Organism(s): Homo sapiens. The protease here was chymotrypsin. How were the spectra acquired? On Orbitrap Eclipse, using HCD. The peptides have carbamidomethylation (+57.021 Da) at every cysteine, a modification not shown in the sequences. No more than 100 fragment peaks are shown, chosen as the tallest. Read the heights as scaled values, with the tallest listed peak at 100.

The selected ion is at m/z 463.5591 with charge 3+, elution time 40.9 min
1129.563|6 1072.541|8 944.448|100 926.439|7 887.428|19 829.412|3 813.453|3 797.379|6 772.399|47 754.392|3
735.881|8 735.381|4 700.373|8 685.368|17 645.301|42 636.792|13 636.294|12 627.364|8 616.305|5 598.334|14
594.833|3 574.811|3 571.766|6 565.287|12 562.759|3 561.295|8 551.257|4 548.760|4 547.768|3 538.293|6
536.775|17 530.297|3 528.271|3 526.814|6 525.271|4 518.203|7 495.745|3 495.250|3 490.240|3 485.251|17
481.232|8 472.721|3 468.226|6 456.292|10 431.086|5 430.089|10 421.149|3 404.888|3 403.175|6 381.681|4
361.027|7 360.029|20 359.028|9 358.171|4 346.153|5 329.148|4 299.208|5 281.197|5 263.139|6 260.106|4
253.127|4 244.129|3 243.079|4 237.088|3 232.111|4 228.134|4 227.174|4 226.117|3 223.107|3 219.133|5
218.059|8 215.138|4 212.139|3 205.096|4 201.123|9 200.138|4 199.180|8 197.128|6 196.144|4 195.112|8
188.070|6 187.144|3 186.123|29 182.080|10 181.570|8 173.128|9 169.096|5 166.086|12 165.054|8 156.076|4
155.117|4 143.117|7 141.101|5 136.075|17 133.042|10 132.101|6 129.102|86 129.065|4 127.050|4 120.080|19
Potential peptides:
1. VCGKGDSSIRYF (prob. 99%)
Mods: only the fixed ones
Calculated mass: 1387.6554 Da
Precursor mass error: +0.0 ppm
Matched intensity: 52%
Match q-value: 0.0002
Taxon: Homo sapiens
Ions assigned:
- 944.448: y8+
- 772.399: y6+
- 645.301: y11++
- 186.123: int GK
- 120.080: F immonium
- 887.428: y7+
- 485.251: y3+
- 536.775: y9++
- 136.075: Y immonium
- 685.368: y5+
- 598.334: y4+
- 636.792: y11-NH3++
- 565.287: y10++
- 636.294: y11-H2O++
- 166.086: y1+
- 133.042: C(cam) immonium
- 173.128: int SI-CO
- 201.123: int SI
- 1072.541: y9+
- 218.059: int CG
- 926.439: y8-H2O+
- 1129.563: y10+
- 468.226: y3-NH3+
- 403.175: int CGKG
- 346.153: int CGK
- 329.148: y2+
- 260.106: b2+
- 358.171: int GKGD
- 232.111: a2+
- 754.392: y6-H2O+